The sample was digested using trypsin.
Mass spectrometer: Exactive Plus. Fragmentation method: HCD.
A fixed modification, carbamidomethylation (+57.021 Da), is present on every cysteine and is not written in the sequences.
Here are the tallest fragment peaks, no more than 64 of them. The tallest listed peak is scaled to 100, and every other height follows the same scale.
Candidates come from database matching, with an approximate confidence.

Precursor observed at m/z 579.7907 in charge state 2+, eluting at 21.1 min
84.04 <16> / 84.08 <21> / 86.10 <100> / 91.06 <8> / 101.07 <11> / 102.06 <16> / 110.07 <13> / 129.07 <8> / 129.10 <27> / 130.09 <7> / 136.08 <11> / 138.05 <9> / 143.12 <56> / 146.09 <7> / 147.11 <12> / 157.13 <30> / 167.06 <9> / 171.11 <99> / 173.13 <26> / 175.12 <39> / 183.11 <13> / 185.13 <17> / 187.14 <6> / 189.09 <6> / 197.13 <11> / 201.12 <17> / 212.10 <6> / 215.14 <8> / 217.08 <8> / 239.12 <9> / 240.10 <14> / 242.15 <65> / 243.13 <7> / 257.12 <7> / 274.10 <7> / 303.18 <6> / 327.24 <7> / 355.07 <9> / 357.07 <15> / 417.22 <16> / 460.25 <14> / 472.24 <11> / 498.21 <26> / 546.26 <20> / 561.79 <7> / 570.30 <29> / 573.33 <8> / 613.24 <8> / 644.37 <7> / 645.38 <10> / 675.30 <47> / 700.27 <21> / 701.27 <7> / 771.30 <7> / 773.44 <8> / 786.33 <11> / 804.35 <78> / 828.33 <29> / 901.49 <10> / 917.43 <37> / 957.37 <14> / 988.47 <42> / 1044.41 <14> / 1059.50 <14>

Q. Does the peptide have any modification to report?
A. None to report.

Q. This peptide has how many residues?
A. 10 residues long.

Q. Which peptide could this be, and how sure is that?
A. VAALEEENQR
Probability correct: 0.99

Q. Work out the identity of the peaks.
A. 84.04 immonium E-18 | 86.10 immonium L/I | 101.07 immonium Q | 102.06 immonium E | 143.12 a2 | 157.13 int AL-28 | 171.11 b2 | 175.12 y1 | 185.13 int AL | 215.14 int LE-28 | 242.15 b3 | 243.13 int LE | 303.18 y2 | 417.22 y3 | 546.26 y4 | 675.30 y5 | 786.33 y6-18 | 804.35 y6 | 917.43 y7 | 988.47 y8 | 1059.50 y9